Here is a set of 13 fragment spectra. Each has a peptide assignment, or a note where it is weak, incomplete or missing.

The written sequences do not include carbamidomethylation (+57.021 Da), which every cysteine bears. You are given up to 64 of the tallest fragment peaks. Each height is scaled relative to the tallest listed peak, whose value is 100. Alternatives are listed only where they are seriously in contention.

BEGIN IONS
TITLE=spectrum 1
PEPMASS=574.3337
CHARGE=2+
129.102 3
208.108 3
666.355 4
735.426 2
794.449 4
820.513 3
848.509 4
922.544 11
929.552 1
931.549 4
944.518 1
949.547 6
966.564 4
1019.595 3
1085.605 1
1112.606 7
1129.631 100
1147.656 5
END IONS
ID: QPKKNRITY (near certain)
Chemical formula: C51H86N16O14 | Theoretical neutral mass: 1146.6509 Da
Peak labels: 666.36: y5, 794.45: y6, 922.54: y7, 1019.60: y8, 208.11: b2-H2O, 735.43: b6-NH3, 848.51: b7-NH3, 949.55: b8-NH3, 1147.66: parent

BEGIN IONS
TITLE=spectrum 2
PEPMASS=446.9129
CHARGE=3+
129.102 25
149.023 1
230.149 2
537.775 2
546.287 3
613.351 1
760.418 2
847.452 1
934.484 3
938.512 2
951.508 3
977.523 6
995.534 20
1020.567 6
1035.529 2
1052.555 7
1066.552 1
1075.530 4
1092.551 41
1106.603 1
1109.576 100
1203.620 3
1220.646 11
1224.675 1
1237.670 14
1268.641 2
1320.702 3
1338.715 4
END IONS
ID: TKGTSSFGKRRN (very likely)
Chemical formula: C55H95N21O18 | Theoretical neutral mass: 1337.7164 Da
Peak labels: 951.51: y8, 1052.56: y9, 1109.58: y10, 1237.67: y11, 230.15: b2, 613.35: y5-NH3, 760.42: y6-NH3, 847.45: y7-NH3, 934.48: y8-NH3, 1035.53: y9-NH3, 1092.55: y10-NH3, 546.29: y10-H2O++, 1220.65: y11-NH3, 1338.72: parent

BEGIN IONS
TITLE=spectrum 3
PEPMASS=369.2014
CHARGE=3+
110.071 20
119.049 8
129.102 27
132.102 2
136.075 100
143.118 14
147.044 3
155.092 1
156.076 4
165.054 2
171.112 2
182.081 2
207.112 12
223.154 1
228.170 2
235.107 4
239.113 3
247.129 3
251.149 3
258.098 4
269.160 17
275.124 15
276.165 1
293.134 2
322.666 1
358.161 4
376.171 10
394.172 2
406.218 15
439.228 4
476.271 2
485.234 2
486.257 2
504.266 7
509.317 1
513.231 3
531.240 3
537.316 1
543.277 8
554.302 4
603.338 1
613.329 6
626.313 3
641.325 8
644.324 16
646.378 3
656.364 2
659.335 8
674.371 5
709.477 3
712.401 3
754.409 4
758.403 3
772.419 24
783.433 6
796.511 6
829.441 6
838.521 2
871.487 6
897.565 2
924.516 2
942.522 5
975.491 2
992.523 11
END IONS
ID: YAVKTHHHL (near certain)
Chemical formula: C51H76N16O12 | Theoretical neutral mass: 1104.5829 Da
Peak labels: 132.10: y1, 269.16: y2, 406.22: y3, 543.28: y4, 644.32: y5, 322.67: y5++, 772.42: y6, 871.49: y7, 942.52: y8, 235.11: b2, 251.15: y2-H2O, 626.31: y5-H2O, 754.41: y6-H2O, 924.52: y8-H2O, 207.11: a2, 143.12: int. AV-CO, 171.11: int. AV, 228.17: int. VK, 239.11: int. TH, 247.13: int. HH-CO, 275.12: int. HH, 358.16: int. THH-H2O, 376.17: int. THH, 504.27: int. KTHH, 513.23: int. THHH, 110.07: imm H, 136.08: imm Y

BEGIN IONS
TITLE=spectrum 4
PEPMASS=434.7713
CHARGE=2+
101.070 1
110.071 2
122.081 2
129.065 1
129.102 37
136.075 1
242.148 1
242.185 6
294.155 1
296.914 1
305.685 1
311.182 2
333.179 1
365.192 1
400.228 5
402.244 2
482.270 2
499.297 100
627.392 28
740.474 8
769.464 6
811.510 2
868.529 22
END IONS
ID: GALKPGRAV (toss-up); alternatively QLKPGGRL (toss-up)
The fragments do not clearly separate these candidates.
Peak labels for the leading candidate: 402.24: y4, 499.30: y5, 627.39: y6, 740.47: y7, 811.51: y8, 129.07: b2, 242.15: b3, 482.27: y5-NH3, 305.69: y6-NH3++, 101.07: a2, 868.53: parent, 242.19: int. LK, 311.18: int. PGR

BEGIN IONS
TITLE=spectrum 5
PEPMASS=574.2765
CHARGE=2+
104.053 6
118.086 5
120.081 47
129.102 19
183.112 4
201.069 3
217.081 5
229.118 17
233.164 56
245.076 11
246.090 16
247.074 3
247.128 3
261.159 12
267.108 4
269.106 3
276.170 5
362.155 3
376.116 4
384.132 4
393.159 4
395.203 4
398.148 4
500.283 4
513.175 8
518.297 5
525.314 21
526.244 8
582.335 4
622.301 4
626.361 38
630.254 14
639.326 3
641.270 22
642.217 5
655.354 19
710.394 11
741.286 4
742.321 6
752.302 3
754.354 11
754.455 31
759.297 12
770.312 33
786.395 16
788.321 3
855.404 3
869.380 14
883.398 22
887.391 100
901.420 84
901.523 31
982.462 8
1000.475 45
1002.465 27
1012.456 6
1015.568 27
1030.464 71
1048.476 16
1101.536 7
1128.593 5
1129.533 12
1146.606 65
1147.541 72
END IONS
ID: FLKEHMDEV (near certain)
Chemical formula: C51H78N12O16S | Theoretical neutral mass: 1146.5379 Da
Peak labels: 118.09: y1, 247.13: y2, 362.16: y3, 630.25: y5, 759.30: y6, 887.39: y7, 1000.48: y8, 261.16: b2, 518.30: b4, 655.35: b5, 786.40: b6, 901.42: b7, 1030.46: b8, 229.12: y2-H2O, 741.29: y6-H2O, 869.38: y7-H2O, 982.46: y8-H2O, 500.28: b4-H2O, 1012.46: b8-H2O, 233.16: a2, 1002.47: a8, 1147.54: parent, 217.08: int. DE-CO, 245.08: int. DE, 247.07: int. MD, 267.11: int. EH, 269.11: int. HM, 376.12: int. MDE, 384.13: int. HMD, 395.20: int. KEH, 398.15: int. EHM, 513.18: int. EHMD, 526.24: int. KEHM, 104.05: imm M, 120.08: imm F

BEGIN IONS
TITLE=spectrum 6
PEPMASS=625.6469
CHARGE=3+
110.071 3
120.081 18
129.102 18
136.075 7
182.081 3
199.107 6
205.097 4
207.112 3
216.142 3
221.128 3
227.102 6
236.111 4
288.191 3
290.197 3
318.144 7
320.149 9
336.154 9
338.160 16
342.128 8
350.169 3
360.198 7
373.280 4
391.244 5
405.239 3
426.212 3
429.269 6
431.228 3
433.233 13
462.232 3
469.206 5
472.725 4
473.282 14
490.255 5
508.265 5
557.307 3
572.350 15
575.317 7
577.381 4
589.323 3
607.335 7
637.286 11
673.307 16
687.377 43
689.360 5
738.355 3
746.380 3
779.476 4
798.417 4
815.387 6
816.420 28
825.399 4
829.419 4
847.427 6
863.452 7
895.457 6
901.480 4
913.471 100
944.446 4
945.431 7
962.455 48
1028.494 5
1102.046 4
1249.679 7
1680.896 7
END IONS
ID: FGEKLNGTDPEDVIRNA (near certain)
Chemical formula: C80H127N23O29 | Theoretical neutral mass: 1873.9170 Da
Peak labels: 360.20: y3, 473.28: y4, 572.35: y5, 687.38: y6, 816.42: y7, 913.47: y8, 1028.49: y9, 205.10: b2, 462.23: b4, 575.32: b5, 689.36: b6, 746.38: b7, 847.43: b8, 962.46: b9, 895.46: y8-H2O, 557.31: b5-H2O, 829.42: b8-H2O, 944.45: b9-H2O, 945.43: b9-NH3, 472.73: b9-H2O++, 199.11: int. PE-CO, 227.10: int. PE, 342.13: int. DPE, 120.08: imm F

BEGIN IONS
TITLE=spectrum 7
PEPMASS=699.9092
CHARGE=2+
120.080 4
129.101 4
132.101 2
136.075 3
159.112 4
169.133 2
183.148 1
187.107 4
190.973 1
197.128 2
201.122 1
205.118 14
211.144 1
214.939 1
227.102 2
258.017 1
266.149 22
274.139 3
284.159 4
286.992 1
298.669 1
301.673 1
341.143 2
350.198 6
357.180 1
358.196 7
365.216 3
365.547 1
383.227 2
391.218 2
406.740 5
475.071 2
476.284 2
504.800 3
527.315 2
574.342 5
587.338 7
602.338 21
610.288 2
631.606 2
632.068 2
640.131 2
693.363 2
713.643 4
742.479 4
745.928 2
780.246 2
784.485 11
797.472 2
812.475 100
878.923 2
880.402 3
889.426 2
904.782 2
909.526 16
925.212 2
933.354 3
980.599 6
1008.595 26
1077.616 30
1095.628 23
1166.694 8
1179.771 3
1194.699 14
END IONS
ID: RAQFVPLPVSVSV (near certain)
Chemical formula: C65H107N17O17 | Theoretical neutral mass: 1397.8031 Da
Peak labels: 205.12: y2, 391.22: y4, 587.34: y6, 797.47: y8, 602.34: b5, 350.20: b6++, 812.48: b7, 406.74: b7++, 909.53: b8, 1008.60: b9, 504.80: b9++, 1095.63: b10, 1194.70: b11, 187.11: y2-H2O, 1077.62: b10-H2O, 574.34: a5, 784.49: a7, 980.60: a9, 1166.69: a11, 169.13: int. VP-CO, 183.15: int. PL-CO, 197.13: int. VP, 211.14: int. PL, 266.15: int. PVS-H2O, 274.14: int. SVS, 284.16: int. PVS, 383.23: int. PVSV, 120.08: imm F

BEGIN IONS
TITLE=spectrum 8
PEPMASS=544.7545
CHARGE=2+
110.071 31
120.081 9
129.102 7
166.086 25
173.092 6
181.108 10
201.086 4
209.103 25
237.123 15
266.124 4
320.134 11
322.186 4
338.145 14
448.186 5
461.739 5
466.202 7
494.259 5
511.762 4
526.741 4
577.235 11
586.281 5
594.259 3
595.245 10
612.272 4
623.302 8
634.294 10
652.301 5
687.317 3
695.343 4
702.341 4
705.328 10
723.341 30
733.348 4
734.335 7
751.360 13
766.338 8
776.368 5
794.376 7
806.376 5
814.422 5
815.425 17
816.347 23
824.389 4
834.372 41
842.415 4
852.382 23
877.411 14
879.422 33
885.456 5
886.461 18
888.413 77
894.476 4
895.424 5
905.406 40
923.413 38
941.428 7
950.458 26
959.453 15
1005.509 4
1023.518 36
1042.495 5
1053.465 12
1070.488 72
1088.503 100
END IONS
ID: EAHQEKEAF (near certain)
Chemical formula: C47H69N13O17 | Theoretical neutral mass: 1087.4934 Da
Peak labels: 166.09: y1, 237.12: y2, 494.26: y4, 623.30: y5, 751.36: y6, 888.41: y7, 959.45: y8, 201.09: b2, 338.15: b3, 466.20: b4, 595.25: b5, 723.34: b6, 852.38: b7, 923.41: b8, 733.35: y6-H2O, 734.34: y6-NH3, 320.13: b3-H2O, 577.24: b5-H2O, 705.33: b6-H2O, 834.37: b7-H2O, 905.41: b8-H2O, 173.09: a2, 695.34: a6, 824.39: a7, 895.42: a8, 1088.50: parent, 181.11: int. AH-CO, 209.10: int. AH, 266.12: int. HQ, 110.07: imm H, 120.08: imm F

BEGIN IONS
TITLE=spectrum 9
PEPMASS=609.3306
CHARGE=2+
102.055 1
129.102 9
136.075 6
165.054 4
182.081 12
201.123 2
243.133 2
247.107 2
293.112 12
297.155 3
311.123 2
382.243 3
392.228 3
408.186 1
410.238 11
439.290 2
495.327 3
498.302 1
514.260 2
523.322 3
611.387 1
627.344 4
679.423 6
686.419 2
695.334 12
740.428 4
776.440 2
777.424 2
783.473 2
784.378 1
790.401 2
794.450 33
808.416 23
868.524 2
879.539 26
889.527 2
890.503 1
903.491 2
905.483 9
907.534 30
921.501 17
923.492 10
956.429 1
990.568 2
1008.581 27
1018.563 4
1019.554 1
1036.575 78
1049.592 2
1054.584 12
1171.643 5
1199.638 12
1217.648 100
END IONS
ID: (-17.03)-QGKLLRDLEY (near certain)
Chemical formula: C55H88N14O17 | Theoretical neutral mass: 1216.6452 Da
Peak labels: 182.08: y1, 311.12: y2, 695.33: y5, 808.42: y6, 921.50: y7, 1049.59: y8, 297.16: b3, 410.24: b4, 523.32: b5, 679.42: b6, 794.45: b7, 907.53: b8, 1036.58: b9, 293.11: y2-H2O, 790.40: y6-H2O, 903.49: y7-H2O, 392.23: b4-H2O, 776.44: b7-H2O, 777.42: b7-NH3, 889.53: b8-H2O, 890.50: b8-NH3, 1018.56: b9-H2O, 1019.55: b9-NH3, 382.24: a4, 495.33: a5, 879.54: a8, 1008.58: a9, 1217.65: parent, 243.13: int. LE, 498.30: int. LLRD, 514.26: int. RDLE, 102.06: imm E, 136.08: imm Y

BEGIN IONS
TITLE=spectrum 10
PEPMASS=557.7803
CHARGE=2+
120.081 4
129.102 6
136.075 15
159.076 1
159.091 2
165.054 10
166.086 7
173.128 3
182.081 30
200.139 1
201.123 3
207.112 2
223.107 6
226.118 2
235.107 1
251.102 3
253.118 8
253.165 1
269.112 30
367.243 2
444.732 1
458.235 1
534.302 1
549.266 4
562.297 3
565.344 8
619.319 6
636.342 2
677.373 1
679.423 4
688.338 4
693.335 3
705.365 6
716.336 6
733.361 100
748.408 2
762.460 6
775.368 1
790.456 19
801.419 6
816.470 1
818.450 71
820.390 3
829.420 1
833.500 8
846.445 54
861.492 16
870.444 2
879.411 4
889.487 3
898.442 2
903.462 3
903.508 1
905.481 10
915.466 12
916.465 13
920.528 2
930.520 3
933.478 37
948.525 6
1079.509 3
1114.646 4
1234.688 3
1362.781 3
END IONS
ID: LREYGNISY (near certain)
Chemical formula: C50H75N13O16 | Theoretical neutral mass: 1113.5455 Da
Peak labels: 182.08: y1, 269.11: y2, 562.30: b4, 619.32: b5, 733.36: b6, 846.45: b7, 933.48: b8, 251.10: y2-H2O, 253.17: b2-NH3, 829.42: b7-NH3, 915.47: b8-H2O, 458.24: b8-H2O++, 534.30: a4, 705.37: a6, 818.45: a7, 905.48: a8, 549.27: parent-NH3++, 173.13: int. IS-CO, 201.12: int. IS, 136.08: imm Y, 916.47: b8-H2O isotope

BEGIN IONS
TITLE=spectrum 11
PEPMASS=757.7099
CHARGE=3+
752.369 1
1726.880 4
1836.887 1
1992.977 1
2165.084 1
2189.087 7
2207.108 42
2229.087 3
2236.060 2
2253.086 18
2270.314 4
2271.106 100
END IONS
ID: PGKM(+15.99)DKGEHRQERRDRPY (toss-up)
Peak labels: 1726.88: y13, 1836.89: b15, 1992.98: b16, 2271.11: parent

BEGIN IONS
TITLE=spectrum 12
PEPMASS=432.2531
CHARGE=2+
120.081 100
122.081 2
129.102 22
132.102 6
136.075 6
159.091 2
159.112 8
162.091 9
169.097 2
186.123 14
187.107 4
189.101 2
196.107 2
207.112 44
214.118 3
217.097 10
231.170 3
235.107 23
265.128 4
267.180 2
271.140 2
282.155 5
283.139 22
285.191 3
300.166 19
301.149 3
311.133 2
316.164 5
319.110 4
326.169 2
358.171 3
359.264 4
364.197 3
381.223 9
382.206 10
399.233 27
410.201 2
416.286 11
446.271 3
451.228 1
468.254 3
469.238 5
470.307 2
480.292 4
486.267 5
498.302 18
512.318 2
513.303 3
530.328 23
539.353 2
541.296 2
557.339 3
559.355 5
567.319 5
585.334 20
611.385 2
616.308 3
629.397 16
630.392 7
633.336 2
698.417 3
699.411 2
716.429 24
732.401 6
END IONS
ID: FSVNGKVL (near certain)
Chemical formula: C40H66N10O11 | Theoretical neutral mass: 862.4913 Da
Peak labels: 132.10: y1, 231.17: y2, 359.26: y3, 416.29: y4, 530.33: y5, 629.40: y6, 716.43: y7, 235.11: b2, 633.34: b6, 732.40: b7, 513.30: y5-NH3, 698.42: y7-H2O, 217.10: b2-H2O, 316.16: b3-H2O, 616.31: b6-NH3, 207.11: a2, 159.11: int. SV-CO, 169.10: int. SV-H2O, 186.12: int. GK, 187.11: int. SV, 214.12: int. VN, 271.14: int. VNG, 283.14: int. SVN-H2O, 285.19: int. GKV, 300.17: int. NGK, 301.15: int. SVN, 358.17: int. SVNG, 399.23: int. VNGK, 120.08: imm F

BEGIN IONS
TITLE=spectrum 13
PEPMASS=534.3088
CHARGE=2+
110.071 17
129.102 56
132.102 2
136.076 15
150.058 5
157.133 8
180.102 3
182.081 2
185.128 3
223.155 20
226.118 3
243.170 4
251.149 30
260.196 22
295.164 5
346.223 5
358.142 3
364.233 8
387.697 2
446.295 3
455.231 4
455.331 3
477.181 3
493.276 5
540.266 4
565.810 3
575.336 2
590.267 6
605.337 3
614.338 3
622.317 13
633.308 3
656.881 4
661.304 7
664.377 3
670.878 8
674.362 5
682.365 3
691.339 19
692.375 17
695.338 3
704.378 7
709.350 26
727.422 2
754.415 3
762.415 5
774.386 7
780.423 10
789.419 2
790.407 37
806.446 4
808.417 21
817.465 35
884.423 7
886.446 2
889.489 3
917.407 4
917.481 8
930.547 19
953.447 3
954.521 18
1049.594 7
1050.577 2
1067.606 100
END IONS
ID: HLIEESVKL (near certain)
Chemical formula: C48H82N12O15 | Theoretical neutral mass: 1066.6023 Da
Peak labels: 132.10: y1, 260.20: y2, 446.30: y4, 575.34: y5, 704.38: y6, 817.47: y7, 930.55: y8, 251.15: b2, 364.23: b3, 493.28: b4, 622.32: b5, 709.35: b6, 808.42: b7, 243.17: y2-NH3, 346.22: b3-H2O, 691.34: b6-H2O, 790.41: b7-H2O, 223.16: a2, 780.42: a7, 1067.61: parent, 110.07: imm H

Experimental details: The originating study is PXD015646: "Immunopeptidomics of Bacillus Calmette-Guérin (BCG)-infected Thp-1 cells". No protease was used to prepare these peptides. Mass spectrometer used: Orbitrap Fusion Lumos.